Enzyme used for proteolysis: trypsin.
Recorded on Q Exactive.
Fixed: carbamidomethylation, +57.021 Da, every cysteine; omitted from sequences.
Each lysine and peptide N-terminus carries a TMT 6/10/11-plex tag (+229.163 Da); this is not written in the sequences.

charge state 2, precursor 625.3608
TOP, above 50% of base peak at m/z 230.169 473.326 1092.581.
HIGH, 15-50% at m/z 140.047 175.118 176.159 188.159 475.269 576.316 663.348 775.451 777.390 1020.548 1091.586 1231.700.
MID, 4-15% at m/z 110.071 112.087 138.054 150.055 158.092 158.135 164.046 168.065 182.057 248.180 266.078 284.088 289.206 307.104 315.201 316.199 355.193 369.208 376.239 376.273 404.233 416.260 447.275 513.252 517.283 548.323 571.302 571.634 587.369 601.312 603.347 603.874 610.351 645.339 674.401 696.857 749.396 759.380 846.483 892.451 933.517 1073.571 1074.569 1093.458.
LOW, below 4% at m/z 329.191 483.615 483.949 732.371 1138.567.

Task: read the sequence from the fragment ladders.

Neutral mass 1248.707 Da (precursor m/z 625.3608, 2+).

y ions, from the C-terminus, starting at water plus a proton (19.018):
y1 376.273: +357.255 = K(+229.16)
y2 473.326: +97.053 = P
y3 587.369: +114.043 = N
y4 674.401: +87.032 = S
y5 775.451: +101.050 = T
y6 846.483: +71.032 = A
y7 933.517: +87.034 = S
Subtract the last y ion from the whole peptide (MH+): 316.20 = S with the terminal +229.16

The b series goes from the N-terminus, and its starting value is a proton (1.007):
b2 404.233: +403.226 = possibly S + S, after taking off the terminal +229.16
b3 475.269: +71.036 = A
b4 576.316: +101.047 = T
b5 663.348: +87.032 = S
b6 777.390: +114.042 = N
Last b ion to whole peptide (MH+, less water): 454.31 = a gap that may be K(+229.16) + P (this step gives no order)

SSATSNPK matches; calculated mass 1248.708 Da.

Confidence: very high
Peak identities:
376.273  y1 +K
473.326  y2 +P
587.369  y3 +N
674.401  y4 +S
775.451  y5 +T
846.483  y6 +A
933.517  y7 +S
404.233  b2 +SS
475.269  b3 +A
576.316  b4 +T
663.348  b5 +S
777.390  b6 +N
329.191  y4-NH3^2
645.339  b5-H2O
759.380  b6-H2O
289.206  a1
376.239  a2
447.275  a3
548.323  a4
749.396  a6
230.169  intact tag